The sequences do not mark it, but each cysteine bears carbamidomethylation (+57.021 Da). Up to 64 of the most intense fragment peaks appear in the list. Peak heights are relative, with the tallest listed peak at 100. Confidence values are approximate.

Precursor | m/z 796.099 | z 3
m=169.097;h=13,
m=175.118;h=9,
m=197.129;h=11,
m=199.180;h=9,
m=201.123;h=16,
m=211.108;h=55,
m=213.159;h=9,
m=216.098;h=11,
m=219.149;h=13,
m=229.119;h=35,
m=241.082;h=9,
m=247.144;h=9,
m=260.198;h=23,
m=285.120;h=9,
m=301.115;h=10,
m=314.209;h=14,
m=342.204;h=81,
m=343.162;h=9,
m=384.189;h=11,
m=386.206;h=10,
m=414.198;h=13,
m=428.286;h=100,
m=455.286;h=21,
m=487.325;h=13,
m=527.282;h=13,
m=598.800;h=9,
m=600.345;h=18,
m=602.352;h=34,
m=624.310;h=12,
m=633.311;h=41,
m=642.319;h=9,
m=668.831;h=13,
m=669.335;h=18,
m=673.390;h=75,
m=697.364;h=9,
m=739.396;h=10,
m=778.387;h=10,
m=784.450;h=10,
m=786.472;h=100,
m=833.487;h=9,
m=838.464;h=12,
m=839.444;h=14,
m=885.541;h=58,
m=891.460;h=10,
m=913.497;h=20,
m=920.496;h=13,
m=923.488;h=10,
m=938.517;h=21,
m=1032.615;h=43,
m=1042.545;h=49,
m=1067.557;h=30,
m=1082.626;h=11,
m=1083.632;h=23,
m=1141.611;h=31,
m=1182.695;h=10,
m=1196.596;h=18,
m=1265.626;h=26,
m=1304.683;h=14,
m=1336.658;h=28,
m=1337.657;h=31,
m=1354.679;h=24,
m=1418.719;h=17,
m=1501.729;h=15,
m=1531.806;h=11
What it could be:
- AATMLLHTVEESAFVLADNLLK [0.99]
Chemical formula: C107H176N26O33S | Monoisotopic mass: 2385.2614 Da | Bond coverage: 12 of 21 | Taxon: Homo sapiens | Observed mass: 2385.275 Da | Order not fixed by the main ion series: A1-T8, N19-L20, L21-K22
Fragment assignments: internal-TV (201.123), internal-VE-H2O (211.108), internal-VL (213.159), internal-FV-CO (219.149), internal-VE (229.119), internal-FV (247.144), y2 (260.198), internal-ADN (301.115), internal-DNL (343.162), internal-LADN (414.198), y4 (487.325), b11^2 (598.800), y5 (602.352), b12-H2O^2 (633.311), b12^2 (642.319), b13-H2O^2 (668.831), b13-H2O^2 13C (669.335), y6 (673.390), y7 (786.472), b8 (839.444), y8 (885.541), b9-H2O (920.496), b9 (938.517), y9 (1032.615), b10 (1067.557), b11 (1196.596), b12-H2O (1265.626), b13-H2O (1336.658), b13-H2O 13C (1337.657), b13 (1354.679), b14 (1501.729)

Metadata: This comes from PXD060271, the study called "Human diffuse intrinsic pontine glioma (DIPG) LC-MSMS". The sample analysed here came from Homo sapiens. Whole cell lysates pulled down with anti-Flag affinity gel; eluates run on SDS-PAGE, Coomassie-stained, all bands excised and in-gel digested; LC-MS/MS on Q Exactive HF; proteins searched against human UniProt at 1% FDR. Sample details: material: cells; extract: anti-Flag immunoprecipitation. Protein cleavage by trypsin. The instrument in this experiment was Q Exactive HF; ions were fragmented by HCD.